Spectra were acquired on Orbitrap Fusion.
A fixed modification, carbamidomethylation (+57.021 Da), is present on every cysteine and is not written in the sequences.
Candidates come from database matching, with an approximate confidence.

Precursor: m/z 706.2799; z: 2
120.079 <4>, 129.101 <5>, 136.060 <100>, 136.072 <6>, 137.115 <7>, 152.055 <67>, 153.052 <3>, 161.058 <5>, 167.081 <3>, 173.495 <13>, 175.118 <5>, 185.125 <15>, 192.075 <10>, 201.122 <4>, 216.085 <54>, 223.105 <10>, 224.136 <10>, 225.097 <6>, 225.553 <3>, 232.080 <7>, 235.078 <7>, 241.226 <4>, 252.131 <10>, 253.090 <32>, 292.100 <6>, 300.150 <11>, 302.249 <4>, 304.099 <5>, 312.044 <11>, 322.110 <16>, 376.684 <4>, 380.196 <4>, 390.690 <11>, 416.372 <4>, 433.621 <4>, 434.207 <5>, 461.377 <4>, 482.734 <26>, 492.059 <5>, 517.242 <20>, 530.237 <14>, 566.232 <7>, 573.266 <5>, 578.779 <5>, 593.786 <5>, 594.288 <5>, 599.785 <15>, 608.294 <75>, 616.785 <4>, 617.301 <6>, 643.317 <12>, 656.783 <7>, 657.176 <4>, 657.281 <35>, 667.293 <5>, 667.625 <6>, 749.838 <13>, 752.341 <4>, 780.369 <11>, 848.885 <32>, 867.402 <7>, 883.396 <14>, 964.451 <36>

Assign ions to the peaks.
y(8) = 964.451; parent-H3PO4 2+ = 657.281; a(2) = 253.090; y(8) 2+ = 482.734; y(9)-H3PO4 2+ = 517.242; y(1) = 185.125; y(4) = 530.237; y(5) = 643.317; y(2) = 300.150; y(6) = 780.369; y(6) 2+ = 390.690; y(7) = 867.402; y(9) 2+ = 566.232; y(7) 2+ = 434.207

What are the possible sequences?
S[+79.9663]LS[+79.9663]PSHLTEDR[+10.0083] (0.99)

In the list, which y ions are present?
y1, y2, y4, y5, y6, y7, y8 and y9.

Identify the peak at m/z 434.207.
You are looking at y(7) 2+ at m/z 434.207, which corresponds to the last 7 residues (SHLTEDR), charge 2+.